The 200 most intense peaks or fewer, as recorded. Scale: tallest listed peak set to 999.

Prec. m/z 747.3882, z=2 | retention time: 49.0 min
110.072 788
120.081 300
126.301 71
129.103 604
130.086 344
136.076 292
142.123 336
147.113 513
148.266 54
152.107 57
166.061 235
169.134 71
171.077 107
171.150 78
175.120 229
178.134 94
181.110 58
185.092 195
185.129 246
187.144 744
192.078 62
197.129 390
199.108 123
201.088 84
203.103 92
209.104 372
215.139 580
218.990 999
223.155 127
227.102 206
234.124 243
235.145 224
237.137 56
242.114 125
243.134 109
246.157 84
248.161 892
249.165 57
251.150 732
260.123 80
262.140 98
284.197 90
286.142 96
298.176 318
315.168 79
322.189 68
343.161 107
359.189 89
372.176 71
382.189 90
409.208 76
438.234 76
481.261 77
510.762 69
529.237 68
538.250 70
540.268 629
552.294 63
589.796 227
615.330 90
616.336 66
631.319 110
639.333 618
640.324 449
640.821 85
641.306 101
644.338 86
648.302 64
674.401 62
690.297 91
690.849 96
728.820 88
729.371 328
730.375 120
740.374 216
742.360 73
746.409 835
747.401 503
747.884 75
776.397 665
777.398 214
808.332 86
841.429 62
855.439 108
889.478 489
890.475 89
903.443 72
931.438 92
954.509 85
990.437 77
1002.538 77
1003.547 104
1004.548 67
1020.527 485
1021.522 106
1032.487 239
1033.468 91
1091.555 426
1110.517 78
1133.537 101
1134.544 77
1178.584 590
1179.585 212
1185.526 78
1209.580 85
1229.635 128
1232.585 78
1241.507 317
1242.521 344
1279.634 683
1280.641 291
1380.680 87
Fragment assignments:
- immonium H, 110.072
- y1-H2O, 129.103
- y1-NH3, 130.086
- immonium Y, 136.076
- y1, 147.113
- int TT-H2O, 185.092
- a2, 187.144
- b2-H2O, 197.129
- int TT, 203.103
- b2, 215.139
- int LH-CO, 223.155
- int HV, 237.137
- int TSA-H2O, 242.114
- y2, 248.161
- y2 iso1, 249.165
- int LH, 251.150
- int TSA, 260.123
- b3-H2O, 298.176
- y3-H2O, 359.189
- int MLH, 382.189
- int MLHV, 481.261
- y8++, 510.762
- int HVYE, 529.237
- y4, 540.268
- y10++, 589.796
- y11-H2O++, 631.319
- y5, 639.333
- y11++, 640.324
- y11++ iso1, 640.821
- y12++, 690.849
- y6, 776.397
- y6 iso1, 777.398
- b8, 855.439
- y7, 889.478
- y7 iso1, 890.475
- b9, 954.509
- y8, 1020.527
- y8 iso1, 1021.522
- y9, 1091.555
- y10, 1178.584
- y10 iso1, 1179.585
- y11, 1279.634
- y11 iso1, 1280.641
- y12, 1380.680
Best match: ITTSAMLHVYETK
Estimated confidence: 0.99
Molecular formula: C66H108N16O21S | Precursor error: +1.5 ppm | Cleavages seen: 11 of 12 | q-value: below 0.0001 | Protein match: Stretchin-Mlck, isoform R (Strn-Mlck, A1ZA73) | Residues: 1049-1061

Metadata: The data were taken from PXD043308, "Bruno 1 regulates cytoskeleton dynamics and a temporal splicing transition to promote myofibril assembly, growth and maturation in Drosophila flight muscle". Derived from Drosophila melanogaster. Sample conditions: material: flight muscle. Cleavage enzyme: trypsin. The fragmentation method was HCD, and the measurements were made on Q Exactive HF.